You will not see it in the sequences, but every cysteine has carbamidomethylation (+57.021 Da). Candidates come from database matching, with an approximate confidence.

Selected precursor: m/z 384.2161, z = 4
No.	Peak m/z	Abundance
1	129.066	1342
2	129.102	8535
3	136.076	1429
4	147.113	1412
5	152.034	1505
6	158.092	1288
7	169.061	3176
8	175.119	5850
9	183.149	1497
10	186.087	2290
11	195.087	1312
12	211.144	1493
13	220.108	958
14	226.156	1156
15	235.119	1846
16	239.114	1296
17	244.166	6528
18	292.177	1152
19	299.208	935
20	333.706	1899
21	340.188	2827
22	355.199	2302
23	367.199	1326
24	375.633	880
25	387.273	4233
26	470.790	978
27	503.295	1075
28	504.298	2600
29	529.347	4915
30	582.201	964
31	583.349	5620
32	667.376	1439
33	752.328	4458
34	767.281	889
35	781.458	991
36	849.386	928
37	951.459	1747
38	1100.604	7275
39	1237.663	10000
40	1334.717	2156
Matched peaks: 175.119 y1+ +R, 387.273 y3+ +LV, 470.790 y8++, 1100.604 y9+ +C, 1237.663 y10+ +H, 1334.717 y11+ +P, 951.459 b8+, 158.092 y1-NH3+, 752.328 internal-PHCSRN
Interpretation: AKPHCSRNPVLVR (99%)
Modifications: only the fixed ones | Formula: C65H112N24O17S | Bonds covered: 7 of 12 | Source protein: Large ribosomal subunit protein eL6 (Rpl6, P47911) | Protein positions: 47-59 | Neutral mass: 1532.835 Da

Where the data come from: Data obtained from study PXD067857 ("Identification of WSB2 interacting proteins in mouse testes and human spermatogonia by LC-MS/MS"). Species in the dataset: Homo sapiens and Mus musculus. Recorded for this sample: material: testis lysate; treatment: control IgG pull-down. Proteolytic enzyme: trypsin. MS instrument: Orbitrap Fusion Lumos. Fragment peaks have been charge-reduced to 1+ wherever their charge could be determined.